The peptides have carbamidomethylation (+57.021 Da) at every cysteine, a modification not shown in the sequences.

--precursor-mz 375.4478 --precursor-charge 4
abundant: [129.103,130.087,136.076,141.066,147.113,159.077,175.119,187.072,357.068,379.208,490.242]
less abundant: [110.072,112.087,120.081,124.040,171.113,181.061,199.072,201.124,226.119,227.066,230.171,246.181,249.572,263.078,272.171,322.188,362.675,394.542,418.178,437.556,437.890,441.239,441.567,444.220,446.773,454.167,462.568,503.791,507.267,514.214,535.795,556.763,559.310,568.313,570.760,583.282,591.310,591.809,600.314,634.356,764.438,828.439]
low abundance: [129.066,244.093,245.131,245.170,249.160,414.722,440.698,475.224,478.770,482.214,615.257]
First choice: LGEENKGHQM[+15.9949]LVK, 0.99
Chemical formula: C63H107N19O21S; Monoisotopic mass: 1497.7610 Da; Mass error: +0.8 ppm; Bonds covered: 10 of 12; From protein: Calcium homeostasis endoplasmic reticulum protein (CHERP, Q8IWX8); Residues the ladder does not order: G7-H8, Q9-M10
Fragment matches: 110.072 [H immonium], 129.103 [y1-H2O], 130.087 [y1-NH3], 147.113 [y1], 171.113 [b2], 246.181 [y2], 414.722 [y7++], 446.773 [y8-CH4SO++], 462.568 [y12+++], 478.770 [y8++], 503.791 [y9-CH4SO++], 535.795 [y9++], 568.313 [y10-CH4SO++], 570.760 [b10++], 591.310 [y10-H2O++], 591.809 [y10-NH3++], 600.314 [y10++], 634.356 [y5], 764.438 [y7-CH4SO], 828.439 [y7]

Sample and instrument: Species: Homo sapiens. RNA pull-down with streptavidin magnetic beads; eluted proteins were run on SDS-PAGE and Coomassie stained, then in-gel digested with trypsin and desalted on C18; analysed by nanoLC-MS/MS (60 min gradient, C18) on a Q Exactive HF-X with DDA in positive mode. The sample: treatment: bait: biotinylated LINC00955 RNA probe. Proteins were cut into peptides with trypsin. Fragmentation technique: HCD.